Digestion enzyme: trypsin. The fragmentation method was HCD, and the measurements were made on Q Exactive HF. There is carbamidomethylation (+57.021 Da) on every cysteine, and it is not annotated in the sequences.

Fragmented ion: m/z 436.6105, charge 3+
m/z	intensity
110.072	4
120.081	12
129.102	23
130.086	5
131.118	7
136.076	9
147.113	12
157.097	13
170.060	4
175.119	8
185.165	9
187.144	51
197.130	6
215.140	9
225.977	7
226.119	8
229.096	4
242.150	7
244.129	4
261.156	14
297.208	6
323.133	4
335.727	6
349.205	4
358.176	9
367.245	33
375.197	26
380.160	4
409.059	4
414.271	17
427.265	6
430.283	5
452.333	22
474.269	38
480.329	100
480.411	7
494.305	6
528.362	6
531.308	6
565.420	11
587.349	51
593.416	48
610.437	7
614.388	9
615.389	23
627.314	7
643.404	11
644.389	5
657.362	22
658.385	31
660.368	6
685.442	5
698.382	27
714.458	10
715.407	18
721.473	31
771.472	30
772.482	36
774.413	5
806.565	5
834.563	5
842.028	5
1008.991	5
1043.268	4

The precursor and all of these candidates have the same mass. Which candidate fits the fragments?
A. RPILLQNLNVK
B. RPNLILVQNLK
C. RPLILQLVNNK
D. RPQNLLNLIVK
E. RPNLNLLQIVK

The answer is C.

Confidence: 0.99
Explained peaks:
129.10,y1-18
130.09,y1-17
147.11,y1
175.12,b3-18^2
242.15,internal-LQ
244.13,y2-17
261.16,y2
297.21,b5^2
358.18,y3-17
367.25,b3
375.20,y3
452.33,a4
474.27,y4
480.33,b4
565.42,a5
587.35,y5
593.42,b5
698.38,y6-17
715.41,y6
721.47,b6
806.57,a7
834.56,b7